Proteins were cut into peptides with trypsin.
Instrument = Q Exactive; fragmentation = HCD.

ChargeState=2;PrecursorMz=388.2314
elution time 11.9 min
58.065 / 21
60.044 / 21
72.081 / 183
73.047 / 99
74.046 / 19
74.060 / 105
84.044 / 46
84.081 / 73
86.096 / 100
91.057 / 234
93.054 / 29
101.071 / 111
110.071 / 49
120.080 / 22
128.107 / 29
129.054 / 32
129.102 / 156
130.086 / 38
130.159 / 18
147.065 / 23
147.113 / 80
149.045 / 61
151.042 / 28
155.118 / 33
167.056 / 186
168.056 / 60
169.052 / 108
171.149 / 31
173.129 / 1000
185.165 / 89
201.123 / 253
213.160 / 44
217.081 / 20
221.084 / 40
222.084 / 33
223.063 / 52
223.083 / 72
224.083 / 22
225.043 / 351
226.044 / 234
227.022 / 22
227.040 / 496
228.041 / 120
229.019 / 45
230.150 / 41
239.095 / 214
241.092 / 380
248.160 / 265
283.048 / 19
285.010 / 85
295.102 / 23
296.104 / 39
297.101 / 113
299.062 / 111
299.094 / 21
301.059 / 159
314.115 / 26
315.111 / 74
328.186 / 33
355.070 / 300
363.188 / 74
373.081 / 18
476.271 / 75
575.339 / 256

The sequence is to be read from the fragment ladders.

A neutral mass of 774.448 Da follows from the precursor at m/z 388.2314 with charge 2+.

y series (read from the C-terminus; start 19.018, water plus a proton):
y1 147.113: +128.095 = K
y2 248.160: +101.047 = T
y3 363.188: +115.028 = D
y4 476.271: +113.083 = L/I
y5 575.339: +99.068 = V
Mass difference, last y ion to MH+: 200.12 = a gap consistent with L/I + S, or T + V

The steps fix <200.12>VLDTK, where a mass stands for residues that they leave open. Mass does not tell L from I, so L stands for either.

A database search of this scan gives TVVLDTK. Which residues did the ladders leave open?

TV accounts for the 200.12 gap (calc. 200.116).
Calculated mass 774.449 Da; observed 774.448 Da.

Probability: 99%
What each peak is:
V immonium	72.081
a1	74.060
K-17 immonium	84.081
L/I immonium	86.096
y1-18	129.102
y1-17	130.086
y1	147.113
a2	173.129
b2	201.123
y2-18	230.150
y2	248.160
VLD internal	328.186
y3	363.188
y4	476.271
y5	575.339